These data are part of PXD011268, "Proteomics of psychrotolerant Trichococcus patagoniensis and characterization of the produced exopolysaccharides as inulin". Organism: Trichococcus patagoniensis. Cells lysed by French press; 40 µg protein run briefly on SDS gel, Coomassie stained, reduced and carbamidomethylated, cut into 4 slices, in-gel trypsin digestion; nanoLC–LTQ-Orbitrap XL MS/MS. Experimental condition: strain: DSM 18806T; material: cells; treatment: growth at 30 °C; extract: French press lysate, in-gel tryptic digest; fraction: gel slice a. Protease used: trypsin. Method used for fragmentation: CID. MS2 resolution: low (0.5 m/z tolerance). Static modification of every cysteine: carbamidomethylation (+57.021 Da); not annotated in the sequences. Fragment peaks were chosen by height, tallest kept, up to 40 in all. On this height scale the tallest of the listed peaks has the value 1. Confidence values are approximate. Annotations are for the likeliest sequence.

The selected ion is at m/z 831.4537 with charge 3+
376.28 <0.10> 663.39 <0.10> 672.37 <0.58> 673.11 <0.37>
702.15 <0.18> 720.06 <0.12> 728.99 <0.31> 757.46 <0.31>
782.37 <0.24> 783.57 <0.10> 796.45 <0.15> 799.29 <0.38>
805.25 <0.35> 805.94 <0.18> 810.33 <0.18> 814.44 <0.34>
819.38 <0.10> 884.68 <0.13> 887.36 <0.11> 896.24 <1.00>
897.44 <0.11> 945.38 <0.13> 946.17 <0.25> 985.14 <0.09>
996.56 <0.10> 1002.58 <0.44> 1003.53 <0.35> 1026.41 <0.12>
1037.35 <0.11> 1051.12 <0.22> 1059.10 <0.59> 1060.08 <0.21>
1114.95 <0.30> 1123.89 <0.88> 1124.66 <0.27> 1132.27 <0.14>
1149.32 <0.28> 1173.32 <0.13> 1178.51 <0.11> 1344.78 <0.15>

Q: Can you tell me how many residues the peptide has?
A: The peptide has 22 residues.

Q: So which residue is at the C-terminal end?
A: Arginine [R].

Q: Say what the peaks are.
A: 782.37: y(7), 996.56: y(9), 672.37: y(12)^2, 728.99: y(13)^2, 757.46: y(14)^2, 814.44: y(15)^2, 896.24: y(16)^2, 1002.58: y(18)^2, 1059.10: y(19)^2, 1123.89: y(20)^2, 1173.32: y(21)^2, 702.15: b(6), 1149.32: b(10), 805.25: b(14)^2, 663.39: y(12)-H2O^2, 1132.27: b(10)-NH3, 796.45: b(14)-H2O^2

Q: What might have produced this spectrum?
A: M[Oxidation]VELNVYNGIPHLLTPVVTNPR
Match confidence: 99%
Also possible: none found

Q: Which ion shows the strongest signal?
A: The identity of the m/z 896.24 peak is y(16)^2: the last 16 residues (YNGIPHLLTPVVTNPR), charge 2+.

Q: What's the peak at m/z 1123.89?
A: m/z 1123.89 is identified as y(20)^2, representing the last 20 residues (ELNVYNGIPHLLTPVVTNPR), charge 2+.

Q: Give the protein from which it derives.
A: DNA translocase FtsK (C8U37_10727, A0A2T5ILK2), residues 530 to 551.